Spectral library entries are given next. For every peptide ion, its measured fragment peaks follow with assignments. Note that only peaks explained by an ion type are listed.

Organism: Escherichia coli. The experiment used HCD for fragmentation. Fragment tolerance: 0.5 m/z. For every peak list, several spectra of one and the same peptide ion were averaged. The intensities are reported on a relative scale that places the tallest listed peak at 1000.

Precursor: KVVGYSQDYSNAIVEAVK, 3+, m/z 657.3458
(273.20 236) [y5(2+)] (327.28 227) [b3] (446.29 300) [y4] (519.41 110) [a5] (545.37 863) [y5] (547.37 354) [b5 or y10(2+)] (729.50 483) [y7] (762.40 1000) [b7]
(843.57 425) [y8] (877.52 937) [b8] (878.50 444) [b8 isotope] (913.50 163) [y9-NH3] (930.56 604) [y9] (1109.51 116) [b10-H2O] (1191.65 88) [y11-NH3]
Confidence: 0.99

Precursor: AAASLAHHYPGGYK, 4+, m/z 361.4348
(129.10 1000) [y1-H2O] (136.09 920) [imm(Y)] (143.07 238) [b2] (147.13 671) [y1] (301.07 108) [b4] (310.20 133) [y2] (367.28 134) [y3] (424.19 276) [y4]
(480.01 222) [y8(2+)] (510.28 61) [b10(2+)] (521.27 797) [y5] (522.34 82) [y5 isotope] (684.37 200) [y6] (821.43 135) [y7] (958.51 63) [y8]
Confidence: 0.99